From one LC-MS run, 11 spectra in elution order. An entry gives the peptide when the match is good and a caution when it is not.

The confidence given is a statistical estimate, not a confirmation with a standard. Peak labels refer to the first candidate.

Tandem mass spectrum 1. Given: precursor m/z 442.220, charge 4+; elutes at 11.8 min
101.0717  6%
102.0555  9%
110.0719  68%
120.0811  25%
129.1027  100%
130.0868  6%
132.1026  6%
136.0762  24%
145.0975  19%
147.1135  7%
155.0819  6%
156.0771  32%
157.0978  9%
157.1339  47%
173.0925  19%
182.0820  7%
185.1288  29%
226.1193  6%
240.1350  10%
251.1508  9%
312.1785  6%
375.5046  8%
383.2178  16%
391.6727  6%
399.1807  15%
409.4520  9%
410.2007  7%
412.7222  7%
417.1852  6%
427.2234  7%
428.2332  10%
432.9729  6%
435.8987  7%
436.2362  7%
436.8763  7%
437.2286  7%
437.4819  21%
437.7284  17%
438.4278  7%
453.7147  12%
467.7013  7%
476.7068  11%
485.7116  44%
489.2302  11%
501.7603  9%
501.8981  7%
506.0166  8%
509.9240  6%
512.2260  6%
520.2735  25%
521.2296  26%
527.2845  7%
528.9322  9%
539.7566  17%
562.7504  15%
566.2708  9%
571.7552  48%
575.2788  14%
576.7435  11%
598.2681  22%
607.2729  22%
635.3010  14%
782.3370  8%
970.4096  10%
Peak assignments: nothing assigned
Proposed peptides: no confident match

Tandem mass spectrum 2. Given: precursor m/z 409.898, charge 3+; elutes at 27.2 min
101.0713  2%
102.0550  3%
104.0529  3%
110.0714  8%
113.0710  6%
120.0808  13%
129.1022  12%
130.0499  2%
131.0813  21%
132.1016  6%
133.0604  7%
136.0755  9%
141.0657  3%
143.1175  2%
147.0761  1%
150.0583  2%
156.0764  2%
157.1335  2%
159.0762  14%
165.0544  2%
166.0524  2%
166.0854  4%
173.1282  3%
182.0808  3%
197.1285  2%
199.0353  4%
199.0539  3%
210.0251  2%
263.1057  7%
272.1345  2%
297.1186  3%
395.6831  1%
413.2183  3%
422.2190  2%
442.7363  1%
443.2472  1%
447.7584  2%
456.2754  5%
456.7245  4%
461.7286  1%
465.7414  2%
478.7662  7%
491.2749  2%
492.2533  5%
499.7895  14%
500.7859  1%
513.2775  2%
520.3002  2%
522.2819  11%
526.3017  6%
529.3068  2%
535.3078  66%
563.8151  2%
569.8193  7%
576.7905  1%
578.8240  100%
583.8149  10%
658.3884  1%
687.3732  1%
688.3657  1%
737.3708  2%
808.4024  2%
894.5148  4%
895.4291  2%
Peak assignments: y1 (132.1016); y5 (658.3884); y7 2+ (456.2754); y8 2+ (499.7895); y9 2+ (535.3078); y10 2+ (578.8240); b2 (159.0762); b9 2+ (492.2533); y7-NH3 (894.5148); y7-NH3 2+ (447.7584); y8-NH3 2+ (491.2749); y9-H2O 2+ (526.3017); y10-H2O 2+ (569.8193); b2-H2O (141.0657); a2 (131.0813); Q immonium (101.0713); E immonium (102.0550)
Proposed peptides:
1. ASASPRRQEIL: firm, 98%
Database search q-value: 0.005
Stretches of unproven order: P5-R6, R7-E9

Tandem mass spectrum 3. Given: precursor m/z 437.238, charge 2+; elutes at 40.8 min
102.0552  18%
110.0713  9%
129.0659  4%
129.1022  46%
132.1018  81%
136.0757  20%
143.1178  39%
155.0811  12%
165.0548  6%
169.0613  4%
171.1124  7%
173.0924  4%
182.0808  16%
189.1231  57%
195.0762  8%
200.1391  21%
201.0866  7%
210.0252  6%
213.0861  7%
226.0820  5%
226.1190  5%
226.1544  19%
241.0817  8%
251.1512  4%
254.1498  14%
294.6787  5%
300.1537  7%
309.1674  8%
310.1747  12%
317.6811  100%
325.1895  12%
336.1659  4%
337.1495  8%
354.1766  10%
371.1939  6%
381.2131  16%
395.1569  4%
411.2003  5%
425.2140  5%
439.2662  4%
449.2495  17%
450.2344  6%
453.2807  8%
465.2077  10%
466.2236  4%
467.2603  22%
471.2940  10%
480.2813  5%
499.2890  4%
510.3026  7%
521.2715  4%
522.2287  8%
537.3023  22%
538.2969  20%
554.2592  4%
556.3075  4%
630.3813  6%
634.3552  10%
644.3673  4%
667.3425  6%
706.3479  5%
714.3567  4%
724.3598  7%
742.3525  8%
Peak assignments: y1 (132.1018); y2 (189.1231); y6 (630.3813); b5 (556.3075); y2-H2O (171.1124); y3-H2O (300.1537); y4-H2O (371.1939); b2-H2O (226.0820); b3-H2O (354.1766); b4-H2O (467.2603); b5-H2O (538.2969); b6-H2O (667.3425); b7-H2O (724.3598); a1 (102.0552)
Proposed peptides:
1. ENKLAEGL: good, 95%
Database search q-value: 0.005
Stretches of unproven order: E1-N2, K3-A5

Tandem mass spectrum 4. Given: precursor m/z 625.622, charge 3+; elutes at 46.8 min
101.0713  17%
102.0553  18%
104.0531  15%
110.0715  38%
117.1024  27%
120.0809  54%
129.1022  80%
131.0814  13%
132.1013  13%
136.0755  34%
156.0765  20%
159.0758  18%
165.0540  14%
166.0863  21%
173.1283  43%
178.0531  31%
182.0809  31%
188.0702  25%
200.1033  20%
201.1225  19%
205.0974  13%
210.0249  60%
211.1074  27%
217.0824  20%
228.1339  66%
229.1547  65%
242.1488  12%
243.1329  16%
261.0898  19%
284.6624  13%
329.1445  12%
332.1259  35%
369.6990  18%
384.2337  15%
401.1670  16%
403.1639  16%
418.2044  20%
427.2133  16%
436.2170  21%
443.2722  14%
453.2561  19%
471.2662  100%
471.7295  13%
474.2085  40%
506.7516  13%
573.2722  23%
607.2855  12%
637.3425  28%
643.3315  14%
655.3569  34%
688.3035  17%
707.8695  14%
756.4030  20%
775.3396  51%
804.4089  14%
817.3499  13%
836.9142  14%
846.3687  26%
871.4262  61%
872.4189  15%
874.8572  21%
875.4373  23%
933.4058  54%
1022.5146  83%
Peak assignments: y1 (166.0863); y4 (474.2085); y5 (573.2722); y6 (688.3035); y7 (775.3396); y8 (846.3687); y9 (933.4058); b4 (384.2337); b5 (471.2662); b6 2+ (284.6624); b7 (655.3569); b8 (756.4030); b9 (871.4262); b9 2+ (436.2170); b10 2+ (471.7295); b5-H2O (453.2561); b7-H2O (637.3425); b8-H2O 2+ (369.6990); b9-H2O 2+ (427.2133); a5 (443.2722); int GIG (228.1339); int GSPS (329.1445); int PSTD (401.1670); H immonium (110.0715); F immonium (120.0809)
Proposed peptides:
1. RGIGSPSTDASASDVHGNF: good, 90%
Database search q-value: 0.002
Stretches of unproven order: R1-G4, H16-N18

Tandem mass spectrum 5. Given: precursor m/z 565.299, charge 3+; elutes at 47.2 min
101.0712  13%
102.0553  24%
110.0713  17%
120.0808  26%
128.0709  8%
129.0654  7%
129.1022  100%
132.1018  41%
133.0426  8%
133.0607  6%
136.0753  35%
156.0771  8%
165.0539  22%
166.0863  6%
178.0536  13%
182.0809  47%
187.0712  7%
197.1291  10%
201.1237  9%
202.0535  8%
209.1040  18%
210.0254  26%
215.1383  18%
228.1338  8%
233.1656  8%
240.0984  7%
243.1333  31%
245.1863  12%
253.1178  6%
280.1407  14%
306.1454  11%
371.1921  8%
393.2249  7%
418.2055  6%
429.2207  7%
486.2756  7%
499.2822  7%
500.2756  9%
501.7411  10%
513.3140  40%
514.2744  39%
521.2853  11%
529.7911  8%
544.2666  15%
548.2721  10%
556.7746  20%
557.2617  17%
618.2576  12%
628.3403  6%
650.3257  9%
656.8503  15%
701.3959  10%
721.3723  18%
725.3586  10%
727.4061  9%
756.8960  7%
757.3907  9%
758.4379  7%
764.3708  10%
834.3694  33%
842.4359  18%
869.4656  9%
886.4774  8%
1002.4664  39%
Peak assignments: y1 (132.1018); y2 (245.1863); y6 (758.4379); b2 (209.1040); b3 (280.1407); b4 (393.2249); b5 (521.2853); b6 (650.3257); b7 (764.3708); b8 2+ (418.2055); b13 2+ (725.3586); y9-NH3 2+ (514.2744); Q immonium (101.0712); E immonium (102.0553); H immonium (110.0713)
Proposed peptides:
1. AHALQENATQKEQLL: firm, 99%
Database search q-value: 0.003
Stretches of unproven order: A1-H2, Q10-Q13

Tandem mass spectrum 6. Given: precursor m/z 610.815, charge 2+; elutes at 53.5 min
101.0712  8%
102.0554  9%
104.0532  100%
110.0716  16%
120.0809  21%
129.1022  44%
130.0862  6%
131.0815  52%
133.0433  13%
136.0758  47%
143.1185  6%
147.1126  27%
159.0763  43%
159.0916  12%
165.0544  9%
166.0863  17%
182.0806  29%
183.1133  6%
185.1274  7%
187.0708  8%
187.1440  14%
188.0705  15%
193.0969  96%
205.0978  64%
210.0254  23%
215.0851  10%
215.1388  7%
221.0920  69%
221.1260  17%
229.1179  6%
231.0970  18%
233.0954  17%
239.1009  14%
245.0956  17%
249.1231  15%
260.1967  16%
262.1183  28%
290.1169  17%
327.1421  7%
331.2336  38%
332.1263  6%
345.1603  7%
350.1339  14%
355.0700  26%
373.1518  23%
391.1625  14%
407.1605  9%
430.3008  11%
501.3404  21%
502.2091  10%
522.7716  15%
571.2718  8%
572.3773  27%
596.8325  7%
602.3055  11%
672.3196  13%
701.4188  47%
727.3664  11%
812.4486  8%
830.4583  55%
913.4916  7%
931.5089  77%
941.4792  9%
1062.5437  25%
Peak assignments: nothing assigned
Proposed peptides: unassigned

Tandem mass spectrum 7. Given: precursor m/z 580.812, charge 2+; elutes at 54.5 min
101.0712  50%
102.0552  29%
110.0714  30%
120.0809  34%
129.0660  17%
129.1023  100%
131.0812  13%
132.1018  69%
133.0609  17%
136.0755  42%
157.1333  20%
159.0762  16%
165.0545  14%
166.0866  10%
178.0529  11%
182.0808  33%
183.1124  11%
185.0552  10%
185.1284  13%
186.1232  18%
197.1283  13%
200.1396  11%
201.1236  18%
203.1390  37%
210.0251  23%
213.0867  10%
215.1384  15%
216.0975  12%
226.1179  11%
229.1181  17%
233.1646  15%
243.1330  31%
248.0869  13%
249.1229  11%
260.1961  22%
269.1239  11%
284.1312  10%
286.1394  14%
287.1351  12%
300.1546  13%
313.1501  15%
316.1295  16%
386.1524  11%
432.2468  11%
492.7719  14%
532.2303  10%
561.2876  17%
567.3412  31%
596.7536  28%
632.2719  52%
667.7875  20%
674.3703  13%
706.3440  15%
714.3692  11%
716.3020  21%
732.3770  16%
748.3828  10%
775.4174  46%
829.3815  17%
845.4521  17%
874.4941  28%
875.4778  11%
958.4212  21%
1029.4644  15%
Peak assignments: y1 (132.1018); y2 (260.1961); y4 (432.2468); y5 (561.2876); y6 (674.3703); y7 (775.4174); y8 (874.4941); b2 (159.0762); b3 (287.1351); y9-H2O 2+ (492.7719); b3-H2O (269.1239); a2 (131.0812); int LEG (300.1546); Q immonium (101.0712); E immonium (102.0552)
Proposed peptides:
1. ASQVTLEGDKL: firm, 99%
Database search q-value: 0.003
Stretches of unproven order: A1-S2, G8-D9

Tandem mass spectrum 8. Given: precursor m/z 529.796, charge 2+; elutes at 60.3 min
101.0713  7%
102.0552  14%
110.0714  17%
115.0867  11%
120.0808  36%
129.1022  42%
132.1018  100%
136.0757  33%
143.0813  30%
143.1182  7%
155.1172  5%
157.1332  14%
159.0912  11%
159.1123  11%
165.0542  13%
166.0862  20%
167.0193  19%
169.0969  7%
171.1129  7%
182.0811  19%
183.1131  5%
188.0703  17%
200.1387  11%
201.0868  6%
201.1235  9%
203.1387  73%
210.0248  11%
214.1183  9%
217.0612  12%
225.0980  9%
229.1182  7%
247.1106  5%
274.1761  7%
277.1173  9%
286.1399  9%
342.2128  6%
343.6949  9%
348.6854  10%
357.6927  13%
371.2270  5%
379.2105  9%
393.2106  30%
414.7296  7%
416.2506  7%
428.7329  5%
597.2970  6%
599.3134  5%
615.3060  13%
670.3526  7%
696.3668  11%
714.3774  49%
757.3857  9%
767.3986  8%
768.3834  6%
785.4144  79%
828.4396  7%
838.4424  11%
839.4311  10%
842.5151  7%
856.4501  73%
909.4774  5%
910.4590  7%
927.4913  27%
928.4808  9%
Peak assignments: y1 (132.1018); y2 (203.1387); y3 (274.1761); b3 (342.2128); b6 (615.3060); b7 (714.3774); b7 2+ (357.6927); b8 (785.4144); b8 2+ (393.2106); b9 (856.4501); b9 2+ (428.7329); b10 (927.4913); b6-H2O (597.2970); b7-H2O (696.3668); b7-H2O 2+ (348.6854); b8-H2O (767.3986); b8-NH3 (768.3834); b9-H2O (838.4424); b9-NH3 (839.4311); b10-H2O (909.4774); b10-NH3 (910.4590); int AA-CO (115.0867); int AA (143.0813); int VA-CO (143.1182); int VA (171.1129); int NV (214.1183); int VGE (286.1399); E immonium (102.0552)
Proposed peptides:
1. KNVGESVAAAL: firm, 98%
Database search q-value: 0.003
Stretches of unproven order: K1-V3, G4-S6

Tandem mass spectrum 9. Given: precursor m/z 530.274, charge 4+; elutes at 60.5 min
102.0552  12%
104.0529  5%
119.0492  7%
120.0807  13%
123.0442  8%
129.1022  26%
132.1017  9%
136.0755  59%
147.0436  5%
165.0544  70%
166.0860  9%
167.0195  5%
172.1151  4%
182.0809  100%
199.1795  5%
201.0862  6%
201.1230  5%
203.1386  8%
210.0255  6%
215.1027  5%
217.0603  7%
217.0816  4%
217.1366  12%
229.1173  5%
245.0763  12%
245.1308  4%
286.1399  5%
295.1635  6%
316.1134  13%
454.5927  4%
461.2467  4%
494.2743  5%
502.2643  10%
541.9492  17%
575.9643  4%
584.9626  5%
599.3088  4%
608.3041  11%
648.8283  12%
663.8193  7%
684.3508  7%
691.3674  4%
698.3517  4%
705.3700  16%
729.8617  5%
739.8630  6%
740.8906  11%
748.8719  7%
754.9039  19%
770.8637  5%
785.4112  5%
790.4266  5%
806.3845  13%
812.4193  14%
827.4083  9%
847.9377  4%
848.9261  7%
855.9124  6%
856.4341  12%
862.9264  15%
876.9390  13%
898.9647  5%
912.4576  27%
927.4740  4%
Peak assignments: y1 (182.0809); y2 (295.1635); b12 2+ (648.8283); b13 2+ (705.3700); b14 2+ (754.9039); b15 2+ (812.4193); b15 3+ (541.9492); b16 2+ (876.9390); b16 3+ (584.9626); b17 2+ (912.4576); int DEA (316.1134); E immonium (102.0552); Y immonium (136.0755)
Proposed peptides:
1. KGPAPRETKDTDIVDEAIY: good, 90%
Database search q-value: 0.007
Stretches of unproven order: K1-D12

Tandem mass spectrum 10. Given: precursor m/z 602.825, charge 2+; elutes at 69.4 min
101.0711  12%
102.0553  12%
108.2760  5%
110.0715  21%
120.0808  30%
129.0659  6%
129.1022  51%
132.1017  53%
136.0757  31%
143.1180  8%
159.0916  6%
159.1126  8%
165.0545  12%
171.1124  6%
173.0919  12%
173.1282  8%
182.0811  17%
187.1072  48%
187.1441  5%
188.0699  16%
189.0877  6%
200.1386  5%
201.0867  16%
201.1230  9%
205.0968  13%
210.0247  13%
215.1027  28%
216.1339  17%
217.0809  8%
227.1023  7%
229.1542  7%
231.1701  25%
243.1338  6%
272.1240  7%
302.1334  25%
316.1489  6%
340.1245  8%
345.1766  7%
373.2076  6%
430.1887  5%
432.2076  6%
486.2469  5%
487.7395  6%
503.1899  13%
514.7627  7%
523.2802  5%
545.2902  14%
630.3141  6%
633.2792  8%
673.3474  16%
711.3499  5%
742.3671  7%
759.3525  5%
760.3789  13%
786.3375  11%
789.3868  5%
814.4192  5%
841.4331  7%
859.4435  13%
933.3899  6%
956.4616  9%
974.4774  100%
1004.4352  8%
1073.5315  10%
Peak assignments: y1 (132.1017); y2 (231.1701); b2 (216.1339); b3 (345.1766); b4 (432.2076); b5 (545.2902); b6 (673.3474); b7 (760.3789); b8 (859.4435); b9 (974.4774); b9 2+ (487.7395); b10 (1073.5315); b7-H2O (742.3671); b8-H2O (841.4331); b9-H2O (956.4616); int SVD (302.1334); int QSVD (430.1887); Q immonium (101.0711); E immonium (102.0553)
Proposed peptides:
1. SKESLQSVDVL: firm, 99%
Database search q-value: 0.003
Stretches of unproven order: S1-K2

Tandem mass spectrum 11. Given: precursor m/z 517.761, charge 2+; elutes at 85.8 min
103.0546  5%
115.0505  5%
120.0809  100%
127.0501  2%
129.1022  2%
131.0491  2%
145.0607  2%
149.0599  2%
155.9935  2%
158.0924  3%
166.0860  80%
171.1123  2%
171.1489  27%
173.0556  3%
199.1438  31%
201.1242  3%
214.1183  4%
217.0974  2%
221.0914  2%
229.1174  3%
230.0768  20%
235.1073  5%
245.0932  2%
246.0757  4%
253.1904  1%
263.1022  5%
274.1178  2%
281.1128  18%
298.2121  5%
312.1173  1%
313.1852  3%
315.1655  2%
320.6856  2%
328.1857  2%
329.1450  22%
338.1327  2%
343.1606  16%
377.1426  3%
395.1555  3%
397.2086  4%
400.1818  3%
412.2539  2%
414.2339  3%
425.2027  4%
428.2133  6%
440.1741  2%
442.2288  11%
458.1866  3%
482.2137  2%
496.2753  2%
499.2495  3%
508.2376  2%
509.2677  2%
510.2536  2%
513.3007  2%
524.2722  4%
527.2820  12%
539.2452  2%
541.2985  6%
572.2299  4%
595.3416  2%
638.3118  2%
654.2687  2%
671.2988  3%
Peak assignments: y1 (166.0860); y2 (281.1128); y3 (338.1327); y4 (395.1555); y5 (508.2376); b2 (199.1438); b3 (298.2121); b4 (412.2539); b5 (527.2820); y2-H2O (263.1022); y4-H2O (377.1426); b5-H2O (509.2677); b5-NH3 (510.2536); a2 (171.1489); int GG (115.0505); int GD-CO (145.0607); int LG (171.1123); int GD (173.0556); int DL-CO (201.1242); int VN (214.1183); int DL (229.1174); int ND (230.0768); int VVN (313.1852); int VND (329.1450); int NDL (343.1606); int NDLG (400.1818); int VVND (428.2133); int VNDL (442.2288); F immonium (120.0809)
Proposed peptides:
1. VVVNDLGGDF: firm, 99%
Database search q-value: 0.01
Stretches of unproven order: none

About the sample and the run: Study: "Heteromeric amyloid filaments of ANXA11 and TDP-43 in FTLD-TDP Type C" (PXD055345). Taxonomy: Homo sapiens. For digestion, chymotrypsin was used. Run on Q Exactive Plus, fragmented with HCD.